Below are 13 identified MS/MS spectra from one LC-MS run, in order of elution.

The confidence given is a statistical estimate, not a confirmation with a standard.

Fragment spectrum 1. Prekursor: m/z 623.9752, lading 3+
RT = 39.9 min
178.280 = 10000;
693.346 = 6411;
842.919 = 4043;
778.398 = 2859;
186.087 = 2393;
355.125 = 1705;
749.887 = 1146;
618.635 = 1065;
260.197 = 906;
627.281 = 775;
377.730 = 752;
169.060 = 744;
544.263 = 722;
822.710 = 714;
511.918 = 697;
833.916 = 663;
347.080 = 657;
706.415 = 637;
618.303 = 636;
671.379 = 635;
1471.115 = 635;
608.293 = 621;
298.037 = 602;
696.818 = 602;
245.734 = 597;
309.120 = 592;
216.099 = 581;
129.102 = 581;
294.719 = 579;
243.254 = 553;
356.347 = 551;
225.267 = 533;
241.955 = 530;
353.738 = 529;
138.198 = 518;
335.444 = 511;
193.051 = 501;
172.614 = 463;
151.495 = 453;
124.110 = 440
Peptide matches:
1) ANEGLGLQNC[+71.0371]ATHTEIK: 90%
Protein's organism: Bacillus subtilis
Assignments:
129.102: y1-H2O
169.060: b2-NH3
186.087: b2
260.197: y2
355.125: b4-NH3
544.263: y9^2+
608.293: y10^2+
618.303: parent-NH3^3+
618.635: parent-NH3^3+ 13C
693.346: y12^2+
749.887: y13^2+
778.398: y14^2+
833.916: y15-H2O^2+
842.919: y15^2+

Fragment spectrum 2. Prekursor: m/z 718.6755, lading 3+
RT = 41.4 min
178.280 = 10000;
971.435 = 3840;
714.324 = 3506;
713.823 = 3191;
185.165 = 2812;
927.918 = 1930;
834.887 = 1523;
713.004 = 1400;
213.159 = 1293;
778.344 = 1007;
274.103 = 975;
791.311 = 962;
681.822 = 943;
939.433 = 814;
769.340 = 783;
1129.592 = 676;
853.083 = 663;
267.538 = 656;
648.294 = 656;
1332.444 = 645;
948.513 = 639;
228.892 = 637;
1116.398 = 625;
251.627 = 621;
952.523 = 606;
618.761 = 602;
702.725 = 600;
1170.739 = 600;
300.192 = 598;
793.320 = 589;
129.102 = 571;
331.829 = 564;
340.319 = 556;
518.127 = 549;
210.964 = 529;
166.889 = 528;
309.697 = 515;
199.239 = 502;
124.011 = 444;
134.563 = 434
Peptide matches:
1) VLSGEIEPQTGDVHM(ox)SPGER: 90%
Molecular formula: C89H144N26O34S | Protein's organism: Bacillus subtilis
Assignments:
185.165: a2
213.159: b2
274.103: internal SGE
300.192: b3
681.822: y13-CH4SO^2+
713.004: parent-NH3^3+
713.823: y13^2+
714.324: y13^2+ 13C
769.340: y14-H2O^2+
778.344: y14^2+
834.887: y15^2+
927.918: y17^2+
939.433: y18-CH4SO^2+
971.435: y18^2+

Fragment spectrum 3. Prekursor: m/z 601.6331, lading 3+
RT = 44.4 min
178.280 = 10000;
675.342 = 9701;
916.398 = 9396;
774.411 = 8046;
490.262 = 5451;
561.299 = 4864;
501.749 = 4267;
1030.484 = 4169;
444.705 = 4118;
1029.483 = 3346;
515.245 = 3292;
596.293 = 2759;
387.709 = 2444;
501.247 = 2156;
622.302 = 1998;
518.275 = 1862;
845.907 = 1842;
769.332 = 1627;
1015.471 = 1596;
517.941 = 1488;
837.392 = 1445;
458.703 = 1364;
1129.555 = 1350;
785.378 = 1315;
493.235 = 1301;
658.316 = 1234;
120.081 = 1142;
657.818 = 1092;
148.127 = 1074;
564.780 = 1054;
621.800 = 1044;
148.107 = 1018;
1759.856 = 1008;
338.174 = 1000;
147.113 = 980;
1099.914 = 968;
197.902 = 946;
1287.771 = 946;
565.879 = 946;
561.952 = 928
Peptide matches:
1) ISEMHGNFIVNAGGASAK: 90%
Molecular formula: C77H123N23O25S | Protein's organism: Bacillus subtilis
Assignments:
120.081: imm F
147.113: y1
338.174: y8^2+
387.709: y9^2+
458.703: b8^2+
490.262: y6
515.245: b9^2+
561.299: y7
564.780: b10^2+
621.800: b11^2+
658.316: y8-NH3
675.342: y8
769.332: b7
774.411: y9
916.398: b8
1029.483: b9
1030.484: b9 13C

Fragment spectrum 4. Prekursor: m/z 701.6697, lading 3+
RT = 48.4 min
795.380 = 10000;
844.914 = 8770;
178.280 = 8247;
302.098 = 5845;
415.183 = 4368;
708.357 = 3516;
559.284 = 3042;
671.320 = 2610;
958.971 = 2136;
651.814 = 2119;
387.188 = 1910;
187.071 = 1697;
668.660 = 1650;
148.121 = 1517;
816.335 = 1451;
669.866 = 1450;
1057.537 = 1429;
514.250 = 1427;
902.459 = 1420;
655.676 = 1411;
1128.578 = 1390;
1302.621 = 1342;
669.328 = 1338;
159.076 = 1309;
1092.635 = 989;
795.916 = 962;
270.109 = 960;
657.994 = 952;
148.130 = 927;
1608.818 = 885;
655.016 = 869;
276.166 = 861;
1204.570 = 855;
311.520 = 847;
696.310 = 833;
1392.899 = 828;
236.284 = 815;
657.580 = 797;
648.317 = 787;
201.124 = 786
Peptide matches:
1) DADIVC[+71.0371]IC[+71.0371]AGANQKPGETR: 90%
Protein's organism: Bacillus subtilis
Assignments:
159.076: a2
187.071: b2
276.166: y2
302.098: b3
387.188: a4
415.183: b4
514.250: b5
559.284: y5
651.814: y12^2+
708.357: y13^2+
795.380: y14^2+
844.914: y15^2+
958.971: y17^2+
1057.537: y10
1128.578: y11
1302.621: y12

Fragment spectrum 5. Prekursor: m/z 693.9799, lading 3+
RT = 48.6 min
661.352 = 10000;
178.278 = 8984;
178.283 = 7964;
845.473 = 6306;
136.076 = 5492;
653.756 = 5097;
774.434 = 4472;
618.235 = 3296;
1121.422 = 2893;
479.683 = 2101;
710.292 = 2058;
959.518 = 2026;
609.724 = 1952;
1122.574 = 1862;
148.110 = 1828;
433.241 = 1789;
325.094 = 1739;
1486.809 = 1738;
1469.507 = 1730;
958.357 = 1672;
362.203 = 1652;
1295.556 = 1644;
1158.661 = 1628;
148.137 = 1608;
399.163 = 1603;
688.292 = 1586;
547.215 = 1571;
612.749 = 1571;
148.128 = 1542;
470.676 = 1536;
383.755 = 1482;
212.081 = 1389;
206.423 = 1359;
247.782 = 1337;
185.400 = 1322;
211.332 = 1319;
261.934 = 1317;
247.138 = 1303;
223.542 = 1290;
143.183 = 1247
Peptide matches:
1) SEVHNEDM(ox)YNAIDLATNK: 90%
Molecular formula: C86H134N24O34S | Protein's organism: Bacillus subtilis
Assignments:
136.076: imm Y
362.203: y3
433.241: y4
470.676: b8-H2O^2+
479.683: b8^2+
609.724: b10-NH3^2+
618.235: b10^2+
653.756: b11^2+
661.352: y6
710.292: b12^2+
774.434: y7
845.473: y8
958.357: b8
959.518: y9
1121.422: b9
1122.574: y10

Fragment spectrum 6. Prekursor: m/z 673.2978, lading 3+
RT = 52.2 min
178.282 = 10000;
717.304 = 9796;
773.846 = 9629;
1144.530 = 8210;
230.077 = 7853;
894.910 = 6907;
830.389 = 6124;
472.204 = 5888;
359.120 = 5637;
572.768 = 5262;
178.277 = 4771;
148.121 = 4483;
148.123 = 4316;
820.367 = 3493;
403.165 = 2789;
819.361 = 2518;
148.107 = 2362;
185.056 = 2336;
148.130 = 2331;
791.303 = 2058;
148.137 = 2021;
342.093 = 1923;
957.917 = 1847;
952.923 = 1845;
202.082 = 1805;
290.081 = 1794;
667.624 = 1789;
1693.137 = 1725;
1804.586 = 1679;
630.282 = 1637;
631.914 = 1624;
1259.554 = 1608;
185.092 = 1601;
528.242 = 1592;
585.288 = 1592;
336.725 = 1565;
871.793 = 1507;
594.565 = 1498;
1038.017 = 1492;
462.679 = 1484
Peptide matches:
1) NDELLC[+71.0371]DPEVYQDHEK: 90%
Protein's organism: Bacillus subtilis
Assignments:
202.082: a2
230.077: b2
290.081: internal C[+71.0371]D
342.093: b3-NH3
359.120: b3
403.165: internal LC[+71.0371]D
472.204: b4
528.242: y4
572.768: y9^2+
585.288: b5
630.282: y10^2+
667.624: parent-NH3^3+
717.304: y11^2+
773.846: y12^2+
819.361: y6
830.389: y13^2+
894.910: y14^2+
1144.530: y9
1259.554: y10

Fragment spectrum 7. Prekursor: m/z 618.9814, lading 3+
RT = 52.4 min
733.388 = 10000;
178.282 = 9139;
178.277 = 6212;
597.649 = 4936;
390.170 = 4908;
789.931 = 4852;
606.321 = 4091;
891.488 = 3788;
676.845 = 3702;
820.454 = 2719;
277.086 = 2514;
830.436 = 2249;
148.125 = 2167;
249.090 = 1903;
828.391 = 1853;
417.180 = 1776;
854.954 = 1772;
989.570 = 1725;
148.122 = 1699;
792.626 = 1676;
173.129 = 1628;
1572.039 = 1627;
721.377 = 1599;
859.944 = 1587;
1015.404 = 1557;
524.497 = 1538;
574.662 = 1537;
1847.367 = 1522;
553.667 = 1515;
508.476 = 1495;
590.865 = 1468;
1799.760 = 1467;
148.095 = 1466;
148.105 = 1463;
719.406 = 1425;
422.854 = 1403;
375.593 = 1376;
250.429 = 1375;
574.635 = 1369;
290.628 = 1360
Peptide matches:
1) M(ox)EILNSM(ox)LATLSESRK: 90%
Molecular formula: C76H135N21O28S2 | Protein's organism: Bacillus subtilis
Assignments:
249.090: a2
277.086: b2
390.170: b3
597.649: parent-CH4SO^3+
606.321: y5
676.845: y12^2+
719.406: y6
733.388: y13^2+
789.931: y14^2+
820.454: y7
891.488: y8

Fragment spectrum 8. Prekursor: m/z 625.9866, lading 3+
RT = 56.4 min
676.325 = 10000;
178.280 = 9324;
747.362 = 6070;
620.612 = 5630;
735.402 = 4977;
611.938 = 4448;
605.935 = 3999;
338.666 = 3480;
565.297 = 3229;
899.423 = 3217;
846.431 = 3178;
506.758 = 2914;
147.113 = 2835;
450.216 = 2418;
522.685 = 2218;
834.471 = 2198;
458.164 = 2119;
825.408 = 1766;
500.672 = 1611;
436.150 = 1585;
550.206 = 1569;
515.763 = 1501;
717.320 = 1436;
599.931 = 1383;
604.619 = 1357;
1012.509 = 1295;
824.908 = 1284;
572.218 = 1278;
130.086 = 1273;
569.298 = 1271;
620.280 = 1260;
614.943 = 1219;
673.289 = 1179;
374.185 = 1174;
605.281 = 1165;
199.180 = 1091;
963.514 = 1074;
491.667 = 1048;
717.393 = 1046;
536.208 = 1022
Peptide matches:
1) SHEVTYISLVAPTSESR: 90%
Molecular formula: C81H130N22O29 | Protein's organism: Bacillus subtilis
Assignments:
338.666: y6^2+
374.185: y7^2+
450.216: b8-H2O^2+
506.758: b9-H2O^2+
515.763: b9^2+
565.297: b10^2+
676.325: y6
717.320: b6
747.362: y7
846.431: y8
899.423: b8-H2O
1012.509: b9-H2O

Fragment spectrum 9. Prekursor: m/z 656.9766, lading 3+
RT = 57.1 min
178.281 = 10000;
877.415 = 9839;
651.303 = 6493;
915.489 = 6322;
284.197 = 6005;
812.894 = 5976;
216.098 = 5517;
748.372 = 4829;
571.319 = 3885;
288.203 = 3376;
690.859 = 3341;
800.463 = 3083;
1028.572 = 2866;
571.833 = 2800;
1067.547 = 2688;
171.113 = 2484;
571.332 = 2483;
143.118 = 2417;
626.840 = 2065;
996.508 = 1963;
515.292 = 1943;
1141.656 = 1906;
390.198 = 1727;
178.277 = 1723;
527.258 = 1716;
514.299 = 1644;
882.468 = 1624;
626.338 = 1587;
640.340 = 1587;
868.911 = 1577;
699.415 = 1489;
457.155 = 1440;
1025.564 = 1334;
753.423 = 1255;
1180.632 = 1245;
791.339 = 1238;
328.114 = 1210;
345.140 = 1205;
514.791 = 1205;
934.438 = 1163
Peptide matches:
1) TNEEDEALANELIHNEK: 99%
Molecular formula: C81H129N23O34 | Protein's organism: Bacillus subtilis
Assignments:
216.098: b2
328.114: b3-NH3
345.140: b3
390.198: y3
457.155: b4-NH3
527.258: y4
626.338: y11^2+
626.840: y11^2+ 13C
640.340: y5
651.303: parent-NH3^3+
690.859: y12^2+
748.372: y13^2+
753.423: y6
812.894: y14^2+
877.415: y15^2+
882.468: y7
934.438: y16^2+
996.508: y8
1067.547: y9
1180.632: y10

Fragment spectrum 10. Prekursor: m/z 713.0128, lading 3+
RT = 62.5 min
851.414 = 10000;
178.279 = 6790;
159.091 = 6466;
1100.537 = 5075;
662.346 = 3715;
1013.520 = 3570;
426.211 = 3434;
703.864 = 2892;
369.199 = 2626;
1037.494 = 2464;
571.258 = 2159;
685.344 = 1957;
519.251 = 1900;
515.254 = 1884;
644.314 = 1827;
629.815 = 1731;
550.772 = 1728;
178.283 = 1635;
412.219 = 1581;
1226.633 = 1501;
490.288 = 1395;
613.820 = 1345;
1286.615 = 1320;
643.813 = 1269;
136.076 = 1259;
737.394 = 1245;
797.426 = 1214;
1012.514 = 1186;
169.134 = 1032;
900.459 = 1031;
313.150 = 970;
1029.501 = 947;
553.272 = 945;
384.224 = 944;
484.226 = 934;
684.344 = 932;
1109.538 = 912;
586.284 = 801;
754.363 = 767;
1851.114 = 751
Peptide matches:
1) LGHSGTIAYEAWPVYDETK: 90%
Molecular formula: C98H141N23O31 | Protein's organism: Bacillus subtilis
Assignments:
136.076: imm Y
159.091: imm W
369.199: b8^2+
426.211: y7^2+
515.254: b10^2+
519.251: y8^2+
550.772: b11^2+
553.272: b6
643.813: b12^2+
644.314: b12^2+ 13C
737.394: b8
754.363: y6
851.414: y7
900.459: b9
1029.501: b10
1037.494: y8
1100.537: b11
1286.615: b12

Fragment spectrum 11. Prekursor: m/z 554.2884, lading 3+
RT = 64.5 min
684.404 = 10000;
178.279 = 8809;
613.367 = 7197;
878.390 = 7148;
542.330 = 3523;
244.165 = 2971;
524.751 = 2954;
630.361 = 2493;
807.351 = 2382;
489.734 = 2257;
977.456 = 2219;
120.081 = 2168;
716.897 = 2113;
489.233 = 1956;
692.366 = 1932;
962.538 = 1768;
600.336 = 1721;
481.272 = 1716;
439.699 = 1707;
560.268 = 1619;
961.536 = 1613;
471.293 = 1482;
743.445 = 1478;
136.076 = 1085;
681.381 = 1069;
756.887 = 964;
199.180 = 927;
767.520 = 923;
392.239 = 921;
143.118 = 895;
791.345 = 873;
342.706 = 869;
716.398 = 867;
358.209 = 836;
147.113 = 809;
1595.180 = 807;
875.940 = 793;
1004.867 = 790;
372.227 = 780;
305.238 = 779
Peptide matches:
1) DGKIDYDAVAAAINPK: 99%
Molecular formula: C73H117N19O25 | Protein's organism: Bacillus subtilis
Assignments:
136.076: imm Y
147.113: y1
244.165: y2
342.706: y7^2+
358.209: y3
392.239: y8^2+
439.699: b8^2+
471.293: y4
489.233: b9^2+
489.734: b9^2+ 13C
524.751: b10^2+
542.330: y5
560.268: b11^2+
613.367: y6
684.404: y7
807.351: b7
878.390: b8
977.456: b9

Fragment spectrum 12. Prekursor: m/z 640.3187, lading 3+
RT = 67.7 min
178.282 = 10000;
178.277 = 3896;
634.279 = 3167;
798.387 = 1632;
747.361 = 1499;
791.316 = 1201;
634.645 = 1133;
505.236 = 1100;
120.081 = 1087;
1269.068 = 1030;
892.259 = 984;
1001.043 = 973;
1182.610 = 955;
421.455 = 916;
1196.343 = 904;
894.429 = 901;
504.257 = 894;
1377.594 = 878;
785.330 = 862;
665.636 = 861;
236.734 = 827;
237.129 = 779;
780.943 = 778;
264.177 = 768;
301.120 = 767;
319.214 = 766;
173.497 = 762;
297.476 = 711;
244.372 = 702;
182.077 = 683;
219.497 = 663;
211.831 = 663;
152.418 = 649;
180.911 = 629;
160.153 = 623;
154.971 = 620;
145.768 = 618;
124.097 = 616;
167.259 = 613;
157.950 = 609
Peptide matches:
1) QITHGNFINFLESENR: 90%
Molecular formula: C84H127N25O27 | Protein's organism: Bacillus subtilis
Assignments:
120.081: imm F
504.257: b9-H2O^2+
505.236: y4
634.279: y5
634.645: parent-NH3^3+
747.361: y6
798.387: b7
894.429: y7

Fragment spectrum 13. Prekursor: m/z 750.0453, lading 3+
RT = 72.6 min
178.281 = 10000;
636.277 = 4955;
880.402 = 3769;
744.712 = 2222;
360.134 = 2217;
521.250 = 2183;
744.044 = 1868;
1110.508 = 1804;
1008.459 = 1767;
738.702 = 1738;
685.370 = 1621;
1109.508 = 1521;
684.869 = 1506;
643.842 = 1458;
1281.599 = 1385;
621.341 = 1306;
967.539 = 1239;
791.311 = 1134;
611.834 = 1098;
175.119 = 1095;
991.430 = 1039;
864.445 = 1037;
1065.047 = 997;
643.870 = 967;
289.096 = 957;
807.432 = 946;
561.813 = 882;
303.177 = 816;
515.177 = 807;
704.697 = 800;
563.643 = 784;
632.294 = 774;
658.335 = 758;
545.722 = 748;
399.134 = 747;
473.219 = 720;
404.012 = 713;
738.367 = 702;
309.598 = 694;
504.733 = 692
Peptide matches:
1) C[+71.0371]NALGKPVITATQMLDSMQR: 90%
Protein's organism: Bacillus subtilis
Assignments:
175.119: y1
289.096: b2
303.177: y2
360.134: b3
473.219: b4
504.733: y8^2+
521.250: y4
611.834: b12-H2O^2+
632.294: y11-H2O^2+
636.277: y5
658.335: b6
684.869: b13^2+
685.370: b13^2+ 13C
738.367: b7-NH3
744.044: parent-H2O^3+
864.445: b16^2+
880.402: y7
967.539: b9
991.430: y8-NH3
1008.459: y8
1109.508: y9
1110.508: y9 13C
1281.599: y11

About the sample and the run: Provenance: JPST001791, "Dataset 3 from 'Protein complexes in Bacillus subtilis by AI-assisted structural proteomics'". The sample material stems from Bacillus subtilis subsp. subtilis str. 168. Conditions of this sample: strain: 168; material: cells, soluble proteome; treatment: in-cell crosslinking with DSSO; extract: crosslinked peptides enriched by cation exchange and size exclusion chromatography. The enzyme used for digestion was trypsin. Measured on Orbitrap Fusion Lumos.